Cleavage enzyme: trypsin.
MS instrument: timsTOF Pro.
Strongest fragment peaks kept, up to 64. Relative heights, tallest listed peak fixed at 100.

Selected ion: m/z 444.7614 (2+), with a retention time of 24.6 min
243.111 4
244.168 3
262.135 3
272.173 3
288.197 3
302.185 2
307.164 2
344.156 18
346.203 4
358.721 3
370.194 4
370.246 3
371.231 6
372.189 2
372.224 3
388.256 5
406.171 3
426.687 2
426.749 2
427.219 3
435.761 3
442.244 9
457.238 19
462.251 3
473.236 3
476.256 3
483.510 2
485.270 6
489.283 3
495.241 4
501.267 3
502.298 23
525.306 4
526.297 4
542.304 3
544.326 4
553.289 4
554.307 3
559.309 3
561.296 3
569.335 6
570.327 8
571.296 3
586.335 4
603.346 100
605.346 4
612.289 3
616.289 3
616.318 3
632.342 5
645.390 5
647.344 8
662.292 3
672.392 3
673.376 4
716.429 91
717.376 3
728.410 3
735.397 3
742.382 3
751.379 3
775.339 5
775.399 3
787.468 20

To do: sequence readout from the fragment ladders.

Since the precursor at m/z 444.7614 has charge 2+, its neutral mass is 887.508 Da.

The y series is read from the C-terminus and starts from water plus a proton (19.018):
y? 388.256: +369.238 = a stretch that the mass alone does not identify
y? 502.298: +114.042 = N
y? 603.346: +101.048 = T
y? 716.429: +113.083 = L/I
y? 787.468: +71.039 = A
Intact peptide (MH+) less the final y ion: 101.05 = T

These steps get as far as TALTN<gap 369.238>, leaving the gaps open. L stands for leucine or isoleucine, which have the same mass.

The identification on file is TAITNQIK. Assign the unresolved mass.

QIK weighs 369.238, for the gap of 369.238.
Whole peptide: calculated 887.508 Da, measured 887.508.

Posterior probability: 99%
Explained peaks: 243.11 is NQ internal | 344.16 is TNQ internal | 358.72 is y6²⁺ | 370.25 is y3-H2O | 371.23 is y3-NH3 | 388.26 is y3 | 435.76 is precursor-H2O²⁺ | 457.24 is ITNQ internal | 485.27 is y4-NH3 | 501.27 is b5 | 502.30 is y4 | 603.35 is y5 | 716.43 is y6 | 787.47 is y7